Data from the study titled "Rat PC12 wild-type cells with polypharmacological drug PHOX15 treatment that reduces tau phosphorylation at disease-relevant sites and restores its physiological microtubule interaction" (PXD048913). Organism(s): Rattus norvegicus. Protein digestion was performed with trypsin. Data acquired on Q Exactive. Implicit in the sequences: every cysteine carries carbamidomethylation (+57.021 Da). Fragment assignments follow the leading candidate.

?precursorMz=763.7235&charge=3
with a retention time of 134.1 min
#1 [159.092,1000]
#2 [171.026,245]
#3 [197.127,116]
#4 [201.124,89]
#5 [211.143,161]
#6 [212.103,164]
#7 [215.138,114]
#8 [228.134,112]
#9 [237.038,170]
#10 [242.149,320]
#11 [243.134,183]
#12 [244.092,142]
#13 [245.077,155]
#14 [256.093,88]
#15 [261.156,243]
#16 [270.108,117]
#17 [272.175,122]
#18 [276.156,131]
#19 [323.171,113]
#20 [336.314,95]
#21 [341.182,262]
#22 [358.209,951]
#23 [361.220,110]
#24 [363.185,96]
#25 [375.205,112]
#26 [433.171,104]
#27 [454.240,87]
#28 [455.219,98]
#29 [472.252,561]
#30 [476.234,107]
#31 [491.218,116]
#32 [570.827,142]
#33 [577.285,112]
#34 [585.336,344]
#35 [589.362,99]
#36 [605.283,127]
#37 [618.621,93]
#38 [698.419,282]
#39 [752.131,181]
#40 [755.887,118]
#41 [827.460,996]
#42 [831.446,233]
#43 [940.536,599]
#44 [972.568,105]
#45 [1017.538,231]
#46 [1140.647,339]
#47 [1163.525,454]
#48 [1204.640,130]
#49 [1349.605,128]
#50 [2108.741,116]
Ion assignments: 159.092: imm W, 827.460: y7, 358.209: y3, 940.536: y8, 472.252: y4, 1163.525: b11, 585.336: y5, 242.149: b3, 698.419: y6, 341.182: y3-17, 261.156: y2, 243.134: int(IE), 212.103: int(NP), 244.092: int(QD), 1349.605: b12, 270.108: int(PDG), 215.138: int(IE-28), 228.134: int(VQ), 375.205: int(FVQ), 433.171: int(PDGY), 455.219: y4-17, 454.240: y4-18
Possible identities: {"GLAFVQDPDGYWIEILNPNK": "90%"}
Molecular formula: C107H157N25O31; Backbone bonds with an ion: 9 of 19; Protein's organism: Rattus norvegicus